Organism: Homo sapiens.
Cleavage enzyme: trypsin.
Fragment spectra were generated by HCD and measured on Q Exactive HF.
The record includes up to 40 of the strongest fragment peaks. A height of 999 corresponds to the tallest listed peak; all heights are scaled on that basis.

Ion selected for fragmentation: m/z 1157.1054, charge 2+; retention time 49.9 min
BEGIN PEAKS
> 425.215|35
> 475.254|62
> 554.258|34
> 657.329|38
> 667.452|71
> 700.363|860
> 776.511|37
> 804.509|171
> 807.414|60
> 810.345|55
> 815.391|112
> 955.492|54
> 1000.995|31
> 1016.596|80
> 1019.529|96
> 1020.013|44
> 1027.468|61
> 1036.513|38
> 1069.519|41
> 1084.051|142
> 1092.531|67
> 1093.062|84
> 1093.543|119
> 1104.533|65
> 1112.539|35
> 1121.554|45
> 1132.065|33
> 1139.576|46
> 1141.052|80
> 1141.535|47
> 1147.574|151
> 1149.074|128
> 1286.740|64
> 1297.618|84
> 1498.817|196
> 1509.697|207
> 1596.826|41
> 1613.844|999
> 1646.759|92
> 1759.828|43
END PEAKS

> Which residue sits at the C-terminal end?
Lysine [K].

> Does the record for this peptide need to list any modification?
No, none.

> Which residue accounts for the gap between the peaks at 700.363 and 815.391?
Gap of 115.028 observed, consistent with residue mass 115.027 for aspartate (D).

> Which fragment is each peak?
y4 = 475.254; y6 = 700.363; y7 = 815.391; y9 = 1027.468; y11 = 1297.618; y13 = 1509.697; y14 = 1646.759; y15 = 1759.828; y17++ = 1000.995; y18++ = 1036.513; y19++ = 1093.062; b6 = 667.452; b7 = 804.509; b9 = 1016.596; b11 = 1286.740; b13 = 1498.817; b14 = 1613.844; b17++ = 955.492; b18++ = 1019.529; b19++ = 1084.051; b14-NH3 = 1596.826; a7 = 776.511; internal-PQAQ = 425.215; internal-PQAQE = 554.258

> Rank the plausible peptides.
KLALQLHPDRNPDDPQAQEK
Reliability: confident, 99%

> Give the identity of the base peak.
m/z 1613.844 is labelled b14, which refers to the first 14 residues (KLALQLHPDRNPDD), charge 1+.

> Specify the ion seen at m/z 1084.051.
The ion at m/z 1084.051 is b19++, corresponding to the first 19 residues (KLALQLHPDRNPDDPQAQE), charge 2+.

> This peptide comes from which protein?
DnaJ homolog subfamily B member 11 (DNAJB11, Q9UBS4), residues 47 to 66.